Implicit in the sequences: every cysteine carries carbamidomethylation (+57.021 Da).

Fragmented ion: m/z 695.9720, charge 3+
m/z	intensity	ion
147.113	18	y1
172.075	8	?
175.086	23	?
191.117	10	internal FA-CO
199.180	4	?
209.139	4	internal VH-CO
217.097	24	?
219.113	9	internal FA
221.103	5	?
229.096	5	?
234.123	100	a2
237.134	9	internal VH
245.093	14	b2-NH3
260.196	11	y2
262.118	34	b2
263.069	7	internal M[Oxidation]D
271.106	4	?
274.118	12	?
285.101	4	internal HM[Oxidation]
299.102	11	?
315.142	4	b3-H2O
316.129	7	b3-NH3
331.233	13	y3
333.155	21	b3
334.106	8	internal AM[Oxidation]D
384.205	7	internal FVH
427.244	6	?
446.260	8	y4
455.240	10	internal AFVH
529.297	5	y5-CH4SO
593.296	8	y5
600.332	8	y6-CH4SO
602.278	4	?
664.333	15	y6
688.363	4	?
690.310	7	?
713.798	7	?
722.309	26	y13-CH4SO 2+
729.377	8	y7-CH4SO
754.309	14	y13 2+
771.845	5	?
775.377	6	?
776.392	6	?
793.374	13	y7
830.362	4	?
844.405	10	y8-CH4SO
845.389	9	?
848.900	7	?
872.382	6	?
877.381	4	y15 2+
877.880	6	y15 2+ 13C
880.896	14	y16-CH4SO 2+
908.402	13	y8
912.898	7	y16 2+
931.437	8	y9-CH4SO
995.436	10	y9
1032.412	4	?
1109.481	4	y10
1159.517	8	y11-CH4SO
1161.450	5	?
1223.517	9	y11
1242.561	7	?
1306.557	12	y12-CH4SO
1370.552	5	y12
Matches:
1. NFAFVHM[Oxidation]NNSDEAM[Oxidation]DAIK (confident, 99%)
Calculated mass: 2084.8932 Da | Precursor mass error: +0.5 ppm | Share of listed intensity explained: 73% | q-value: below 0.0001 | Protein match: RNA-binding motif protein 4.3 (rbm4.3, Q6NXC1) | Residues: 111-128 | Measured neutral mass: 2084.894 Da

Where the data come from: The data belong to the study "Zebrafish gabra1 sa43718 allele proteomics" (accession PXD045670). The sample comes from Danio rerio. Proteomics of whole brain homogenates from zebrafish larvae carrying the gabra1 sa43718 nonsense allele compared with wildtype siblings. Pools of nine brains per genotype with two biological replicates were analysed to find proteins with abnormal expression after loss of gabra1 function. Conditions of this sample: material: whole brain homogenate. The digestion used trypsin. Acquired on Q Exactive.